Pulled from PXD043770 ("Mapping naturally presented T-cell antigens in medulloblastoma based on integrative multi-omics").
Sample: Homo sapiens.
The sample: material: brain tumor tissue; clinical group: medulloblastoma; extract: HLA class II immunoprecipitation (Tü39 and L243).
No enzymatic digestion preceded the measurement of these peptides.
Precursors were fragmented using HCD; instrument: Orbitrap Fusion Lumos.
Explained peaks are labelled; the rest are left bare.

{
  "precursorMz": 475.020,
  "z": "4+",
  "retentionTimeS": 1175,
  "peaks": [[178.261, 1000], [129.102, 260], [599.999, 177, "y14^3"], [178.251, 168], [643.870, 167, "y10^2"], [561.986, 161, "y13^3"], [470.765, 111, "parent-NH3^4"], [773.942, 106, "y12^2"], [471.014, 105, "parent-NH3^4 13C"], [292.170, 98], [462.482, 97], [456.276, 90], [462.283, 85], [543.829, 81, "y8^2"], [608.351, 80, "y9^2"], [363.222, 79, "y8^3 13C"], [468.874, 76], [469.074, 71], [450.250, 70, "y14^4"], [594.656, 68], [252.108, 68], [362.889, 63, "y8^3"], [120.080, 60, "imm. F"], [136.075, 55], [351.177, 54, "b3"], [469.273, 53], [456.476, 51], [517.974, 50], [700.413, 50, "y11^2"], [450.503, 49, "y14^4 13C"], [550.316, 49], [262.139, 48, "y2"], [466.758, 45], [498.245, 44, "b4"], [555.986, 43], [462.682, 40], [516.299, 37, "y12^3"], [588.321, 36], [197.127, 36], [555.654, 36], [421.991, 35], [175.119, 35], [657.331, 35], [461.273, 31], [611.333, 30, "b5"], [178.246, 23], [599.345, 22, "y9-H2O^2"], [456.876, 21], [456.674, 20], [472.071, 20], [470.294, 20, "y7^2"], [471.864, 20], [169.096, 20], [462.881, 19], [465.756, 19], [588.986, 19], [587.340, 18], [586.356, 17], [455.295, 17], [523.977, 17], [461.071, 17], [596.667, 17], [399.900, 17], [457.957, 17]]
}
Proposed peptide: VNHFIAEFKRKHKKD 99%
Modified residues: none
Chemical formula: C87H137N27O21
Calculated mass: 1896.0482 Da
Intensity explained: 35%
Protein: Heat shock cognate 71 kDa protein (HSPA8, P11142)
Position in protein: 238-252
Organism: Homo sapiens
Observed mass: 1896.051 Da
Order taken from the database: K9-K13, K14-D15